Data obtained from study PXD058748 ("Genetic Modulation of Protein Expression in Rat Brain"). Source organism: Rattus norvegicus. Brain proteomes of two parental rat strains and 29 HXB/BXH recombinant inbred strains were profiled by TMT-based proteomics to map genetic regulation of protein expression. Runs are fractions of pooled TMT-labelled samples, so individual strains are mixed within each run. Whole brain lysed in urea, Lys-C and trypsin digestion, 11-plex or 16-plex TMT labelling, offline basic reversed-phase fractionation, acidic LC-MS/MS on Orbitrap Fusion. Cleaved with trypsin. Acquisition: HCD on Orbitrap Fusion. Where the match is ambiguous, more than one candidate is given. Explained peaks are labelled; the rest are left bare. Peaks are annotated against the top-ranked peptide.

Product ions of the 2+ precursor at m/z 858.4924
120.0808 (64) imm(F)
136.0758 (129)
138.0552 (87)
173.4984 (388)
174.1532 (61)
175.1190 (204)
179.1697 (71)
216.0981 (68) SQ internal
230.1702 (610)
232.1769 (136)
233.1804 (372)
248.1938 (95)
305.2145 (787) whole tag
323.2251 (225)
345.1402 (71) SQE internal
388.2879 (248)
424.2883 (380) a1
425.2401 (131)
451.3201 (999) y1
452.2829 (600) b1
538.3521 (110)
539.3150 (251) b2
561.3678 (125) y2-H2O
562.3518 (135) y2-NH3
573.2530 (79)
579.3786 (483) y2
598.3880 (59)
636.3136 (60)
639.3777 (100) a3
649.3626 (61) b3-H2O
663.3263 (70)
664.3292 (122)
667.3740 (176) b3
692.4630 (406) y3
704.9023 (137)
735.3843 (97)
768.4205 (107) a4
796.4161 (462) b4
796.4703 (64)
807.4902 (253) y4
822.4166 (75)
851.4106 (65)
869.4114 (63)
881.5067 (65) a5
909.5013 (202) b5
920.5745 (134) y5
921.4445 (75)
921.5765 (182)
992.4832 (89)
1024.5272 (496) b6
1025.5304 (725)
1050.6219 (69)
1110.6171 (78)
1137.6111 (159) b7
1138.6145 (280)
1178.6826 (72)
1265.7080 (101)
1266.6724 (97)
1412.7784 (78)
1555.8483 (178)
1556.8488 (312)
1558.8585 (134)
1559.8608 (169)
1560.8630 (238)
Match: (+304.21)-FSQEIDIQK(+304.21) 0.99
PTMs: a TMTpro tag on the N-terminus and a TMTpro tag on K9
Monoisotopic mass: 1714.9751 Da
Matched intensity: 50%
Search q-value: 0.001
From protein: Utrophin (Utrn, G3V7L1)
Protein's organism: Rattus norvegicus
Neutral mass: 1714.970 Da
Residues whose order the peaks leave open: none